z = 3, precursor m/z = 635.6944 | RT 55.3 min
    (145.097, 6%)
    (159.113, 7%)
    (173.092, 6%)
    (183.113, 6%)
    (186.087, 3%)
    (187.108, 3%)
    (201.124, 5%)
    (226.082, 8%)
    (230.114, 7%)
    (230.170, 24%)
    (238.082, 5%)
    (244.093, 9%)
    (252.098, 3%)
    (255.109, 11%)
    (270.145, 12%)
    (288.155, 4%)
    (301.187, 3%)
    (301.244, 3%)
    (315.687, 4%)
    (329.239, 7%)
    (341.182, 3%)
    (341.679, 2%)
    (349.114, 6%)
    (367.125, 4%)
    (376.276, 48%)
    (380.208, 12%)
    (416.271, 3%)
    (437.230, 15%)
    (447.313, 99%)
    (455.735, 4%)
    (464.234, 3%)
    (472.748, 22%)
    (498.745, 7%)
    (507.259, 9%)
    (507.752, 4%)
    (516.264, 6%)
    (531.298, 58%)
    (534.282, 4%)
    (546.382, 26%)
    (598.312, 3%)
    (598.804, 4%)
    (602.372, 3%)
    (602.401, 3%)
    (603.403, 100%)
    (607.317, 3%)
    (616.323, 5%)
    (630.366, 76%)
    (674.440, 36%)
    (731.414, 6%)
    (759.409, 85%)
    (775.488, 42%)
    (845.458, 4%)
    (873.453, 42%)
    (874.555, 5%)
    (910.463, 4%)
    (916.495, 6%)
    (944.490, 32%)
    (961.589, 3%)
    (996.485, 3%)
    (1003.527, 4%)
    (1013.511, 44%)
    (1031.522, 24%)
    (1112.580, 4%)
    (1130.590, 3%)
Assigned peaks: 376.28: y1; 447.31: y2; 546.38: y3; 603.40: y4; 674.44: y5; 775.49: y6; 874.56: y7; 961.59: y8; 329.24: b1; 416.27: b2; 531.30: b3; 630.37: b4; 759.41: b5; 873.45: b6; 944.49: b7; 1031.52: b8; 1130.59: b9; 1013.51: b8-H2O; 1112.58: b9-H2O; 301.24: a1; 602.37: a4; 731.41: a5; 845.46: a6; 916.50: a7; 1003.53: a8; 145.10: internal-TA-CO; 159.11: internal-SV-CO; 173.09: internal-TA; 183.11: internal-VT-H2O; 186.09: internal-NA; 187.11: internal-SV; 201.12: internal-VT; 226.08: internal-EN-H2O; 230.11: internal-TAG; 244.09: internal-EN; 270.15: internal-SVT-H2O; 288.16: internal-SVT; 230.17: cleaved tag
Call: [TMT6plex]-VSDVENASVTAGVAK[TMT6plex] - high, 99%
Calculated monoisotopic mass: 1904.0621 Da
Mass error: -0.4 ppm
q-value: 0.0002
Protein: Protein DEK (Dek, Q8T0D3)
Protein positions: 25-39
Protein's organism: Drosophila melanogaster
Order not fixed by the main ion series: none

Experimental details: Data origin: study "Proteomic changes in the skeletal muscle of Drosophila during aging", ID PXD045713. The sample is from Drosophila melanogaster. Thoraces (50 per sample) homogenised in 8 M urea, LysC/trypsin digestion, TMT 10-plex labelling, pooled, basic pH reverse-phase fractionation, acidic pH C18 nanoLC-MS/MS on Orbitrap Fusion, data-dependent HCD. Sample conditions: run type: fraction series; strain: w1118; material: thorax (skeletal muscle), male; mixed conditions: age 1 week and 8 weeks; fraction: 12. Digested with trypsin. The fragmentation method was HCD, and the measurements were made on Orbitrap Fusion.